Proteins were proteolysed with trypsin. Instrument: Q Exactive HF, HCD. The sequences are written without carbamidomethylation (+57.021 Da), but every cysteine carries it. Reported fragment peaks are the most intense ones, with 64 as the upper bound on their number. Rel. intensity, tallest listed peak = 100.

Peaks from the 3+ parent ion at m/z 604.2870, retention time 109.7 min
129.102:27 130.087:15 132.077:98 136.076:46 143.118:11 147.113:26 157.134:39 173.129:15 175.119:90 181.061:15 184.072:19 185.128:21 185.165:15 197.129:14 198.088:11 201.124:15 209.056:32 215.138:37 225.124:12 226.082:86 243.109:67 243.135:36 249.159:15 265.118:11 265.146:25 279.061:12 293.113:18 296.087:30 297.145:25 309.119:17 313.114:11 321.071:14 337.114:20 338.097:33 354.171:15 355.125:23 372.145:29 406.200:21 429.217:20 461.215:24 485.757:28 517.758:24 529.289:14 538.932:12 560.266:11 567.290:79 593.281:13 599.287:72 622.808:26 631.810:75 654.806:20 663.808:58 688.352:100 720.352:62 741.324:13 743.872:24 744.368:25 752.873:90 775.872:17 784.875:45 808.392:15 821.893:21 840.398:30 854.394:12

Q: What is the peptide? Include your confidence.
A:
- NQELEYIVNDM(ox)RDR (99%)

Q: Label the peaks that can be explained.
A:
m/z 175.119: y1
m/z 593.281: y4
m/z 297.145: y4++
m/z 461.215: y7++
m/z 517.758: y8++
m/z 599.287: y9++
m/z 663.808: y10++
m/z 720.352: y11++
m/z 784.875: y12++
m/z 243.109: b2
m/z 429.217: y3-NH3
m/z 265.146: y4-CH4SO++
m/z 485.757: y8-CH4SO++
m/z 567.290: y9-CH4SO++
m/z 631.810: y10-CH4SO++
m/z 654.806: y10-H2O++
m/z 688.352: y11-CH4SO++
m/z 752.873: y12-CH4SO++
m/z 775.872: y12-H2O++
m/z 840.398: y13-NH3++
m/z 226.082: b2-NH3
m/z 355.125: b3-NH3
m/z 406.200: int LEY
m/z 136.076: immonium Y

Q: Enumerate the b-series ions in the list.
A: b2.

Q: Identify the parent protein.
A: Myosin-11 (nmy-1, Q20641, Caenorhabditis elegans), residues 916 to 929.